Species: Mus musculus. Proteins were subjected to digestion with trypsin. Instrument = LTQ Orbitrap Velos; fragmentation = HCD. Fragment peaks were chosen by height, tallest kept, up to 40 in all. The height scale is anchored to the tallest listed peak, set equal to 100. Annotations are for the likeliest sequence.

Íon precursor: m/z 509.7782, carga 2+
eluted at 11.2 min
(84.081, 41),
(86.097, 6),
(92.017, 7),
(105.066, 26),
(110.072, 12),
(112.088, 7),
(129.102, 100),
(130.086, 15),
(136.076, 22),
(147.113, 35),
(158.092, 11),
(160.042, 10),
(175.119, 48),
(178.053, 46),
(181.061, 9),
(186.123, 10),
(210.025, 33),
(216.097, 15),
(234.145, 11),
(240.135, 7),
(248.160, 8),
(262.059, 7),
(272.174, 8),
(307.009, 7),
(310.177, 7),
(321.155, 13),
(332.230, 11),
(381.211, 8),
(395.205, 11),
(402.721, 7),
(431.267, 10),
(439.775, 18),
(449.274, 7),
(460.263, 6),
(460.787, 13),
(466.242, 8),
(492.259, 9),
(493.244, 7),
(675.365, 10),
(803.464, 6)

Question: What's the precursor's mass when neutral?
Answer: The neutral mass is 1017.542 Da, from (m/z − 1.00728) × 2.

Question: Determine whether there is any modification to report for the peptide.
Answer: Modifications to report: none.

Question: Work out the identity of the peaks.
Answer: 84.081 immonium K-NH3, 86.097 immonium L/I, 129.102 y1-H2O+, 130.086 y1-NH3+, 147.113 y1+, 216.097 b2+, 332.230 y3+, 675.365 y6+, 803.464 y7+

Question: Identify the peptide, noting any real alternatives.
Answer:
1) SQKDIDGKK [very high]

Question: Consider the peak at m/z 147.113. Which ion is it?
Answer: You are looking at y1+ at m/z 147.113, which corresponds to the last residue (K), charge 1+.